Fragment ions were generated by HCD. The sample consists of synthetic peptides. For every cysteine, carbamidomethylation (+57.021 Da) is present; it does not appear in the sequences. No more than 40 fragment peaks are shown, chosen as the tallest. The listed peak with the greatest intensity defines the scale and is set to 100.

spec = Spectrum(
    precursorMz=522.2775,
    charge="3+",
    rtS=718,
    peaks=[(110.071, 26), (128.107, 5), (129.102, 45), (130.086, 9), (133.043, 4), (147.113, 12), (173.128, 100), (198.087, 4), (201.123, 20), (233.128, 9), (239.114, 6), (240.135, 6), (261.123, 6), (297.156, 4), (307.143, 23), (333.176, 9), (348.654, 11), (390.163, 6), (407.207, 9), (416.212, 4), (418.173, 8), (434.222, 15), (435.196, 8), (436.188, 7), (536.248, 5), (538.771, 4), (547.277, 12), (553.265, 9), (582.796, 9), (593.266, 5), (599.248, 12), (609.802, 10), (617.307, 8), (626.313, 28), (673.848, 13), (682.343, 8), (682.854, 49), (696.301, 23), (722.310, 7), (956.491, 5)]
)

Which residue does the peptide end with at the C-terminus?
Lysine [K].

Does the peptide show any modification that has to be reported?
No, none.

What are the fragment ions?
y1 +K 147.113, y3 +GE 333.176, y4 +T 434.222, y8 956.491, y9^2+ +H 547.277, y10^2+ +A 582.796, y11^2+ +S 626.313, y12^2+ +L 682.854, b2 +SI 201.123, y1-18 129.102, y1-17 130.086, y4-18 416.212, y11-18^2+ 617.307, y12-18^2+ 673.848, a2 173.128, TH internal 239.114, imm(H) 110.071

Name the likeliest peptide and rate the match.
SILSAHQRTHTGEK - confident, 99%

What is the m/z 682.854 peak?
m/z 682.854 is due to y12^2+, that is, the last 12 residues (LSAHQRTHTGEK), charge 2+.

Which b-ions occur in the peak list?
b2.

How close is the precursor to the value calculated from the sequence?
Using the theoretical m/z of 522.2779, one obtains an error of -0.7 ppm.